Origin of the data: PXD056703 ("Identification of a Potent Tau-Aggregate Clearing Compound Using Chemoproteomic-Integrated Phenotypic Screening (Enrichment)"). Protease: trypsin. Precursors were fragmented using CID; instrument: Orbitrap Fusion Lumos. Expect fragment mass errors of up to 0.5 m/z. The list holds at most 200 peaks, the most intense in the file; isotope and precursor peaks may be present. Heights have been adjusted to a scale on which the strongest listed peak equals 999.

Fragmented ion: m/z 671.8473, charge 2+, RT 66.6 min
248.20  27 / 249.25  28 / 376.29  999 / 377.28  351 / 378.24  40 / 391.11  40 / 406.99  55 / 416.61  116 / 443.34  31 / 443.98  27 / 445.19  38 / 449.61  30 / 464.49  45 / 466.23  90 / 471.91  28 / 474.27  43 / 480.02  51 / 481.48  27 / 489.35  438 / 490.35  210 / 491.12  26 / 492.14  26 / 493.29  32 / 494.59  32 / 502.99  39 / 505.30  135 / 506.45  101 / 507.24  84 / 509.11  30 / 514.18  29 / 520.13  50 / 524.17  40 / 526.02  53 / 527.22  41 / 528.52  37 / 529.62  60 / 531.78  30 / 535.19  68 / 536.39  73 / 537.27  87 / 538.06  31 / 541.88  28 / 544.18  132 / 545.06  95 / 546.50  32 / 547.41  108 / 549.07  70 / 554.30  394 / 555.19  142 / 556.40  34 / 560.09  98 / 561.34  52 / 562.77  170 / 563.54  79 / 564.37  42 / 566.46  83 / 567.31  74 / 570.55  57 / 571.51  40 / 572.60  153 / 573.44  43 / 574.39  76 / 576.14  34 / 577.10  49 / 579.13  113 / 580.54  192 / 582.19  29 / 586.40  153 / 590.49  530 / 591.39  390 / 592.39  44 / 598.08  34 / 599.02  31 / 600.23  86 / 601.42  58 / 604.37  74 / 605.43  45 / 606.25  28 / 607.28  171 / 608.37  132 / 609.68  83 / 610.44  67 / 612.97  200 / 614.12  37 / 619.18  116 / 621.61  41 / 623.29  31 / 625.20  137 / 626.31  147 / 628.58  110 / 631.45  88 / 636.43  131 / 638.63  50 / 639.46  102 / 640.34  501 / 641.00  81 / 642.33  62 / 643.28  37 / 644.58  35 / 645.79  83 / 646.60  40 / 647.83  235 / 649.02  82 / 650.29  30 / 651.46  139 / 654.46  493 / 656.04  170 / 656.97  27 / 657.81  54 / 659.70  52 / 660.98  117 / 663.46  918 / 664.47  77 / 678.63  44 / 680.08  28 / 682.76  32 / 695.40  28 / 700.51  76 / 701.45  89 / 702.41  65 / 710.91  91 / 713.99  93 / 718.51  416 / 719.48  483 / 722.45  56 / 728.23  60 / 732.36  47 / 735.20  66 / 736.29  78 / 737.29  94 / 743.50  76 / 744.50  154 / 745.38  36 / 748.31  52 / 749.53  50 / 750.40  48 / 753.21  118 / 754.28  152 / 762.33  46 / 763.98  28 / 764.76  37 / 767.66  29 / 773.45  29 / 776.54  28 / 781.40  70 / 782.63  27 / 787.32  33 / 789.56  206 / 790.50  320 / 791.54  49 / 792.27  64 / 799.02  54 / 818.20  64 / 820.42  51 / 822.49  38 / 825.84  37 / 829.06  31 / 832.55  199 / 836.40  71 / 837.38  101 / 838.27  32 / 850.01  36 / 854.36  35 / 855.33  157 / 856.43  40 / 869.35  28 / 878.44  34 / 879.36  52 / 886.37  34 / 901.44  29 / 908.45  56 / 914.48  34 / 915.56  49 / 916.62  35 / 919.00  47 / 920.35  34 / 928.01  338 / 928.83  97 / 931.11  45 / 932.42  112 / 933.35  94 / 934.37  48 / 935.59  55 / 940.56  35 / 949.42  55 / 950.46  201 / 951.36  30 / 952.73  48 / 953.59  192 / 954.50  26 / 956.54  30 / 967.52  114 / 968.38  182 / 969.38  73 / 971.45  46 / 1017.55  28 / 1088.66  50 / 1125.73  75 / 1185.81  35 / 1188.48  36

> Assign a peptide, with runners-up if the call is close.
SMGDYAQTLK[TMT6plex], 99%

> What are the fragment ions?
y1+ 376.29 | y2+ 489.35 | y3+ 590.49 | y4+ 718.51 | y5+ 789.56 | y9++ 628.58 | b4+ 391.11 | b5+ 554.30 | b6+ 625.20 | b8+ 854.36 | b9+ 967.52 | y4-H2O+ 700.51 | y4-NH3+ 701.45 | b6-H2O+ 607.28 | b7-NH3+ 736.29 | b8-H2O+ 836.40 | b8-NH3+ 837.38 | b9-H2O+ 949.42 | b9-NH3+ 950.46 | y1+ M+1 377.28 | b5+ M+1 555.19 | b8-NH3+ M+1 838.27 | b9-NH3+ M+1 951.36

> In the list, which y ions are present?
y1, y2, y3, y4, y5 and y9.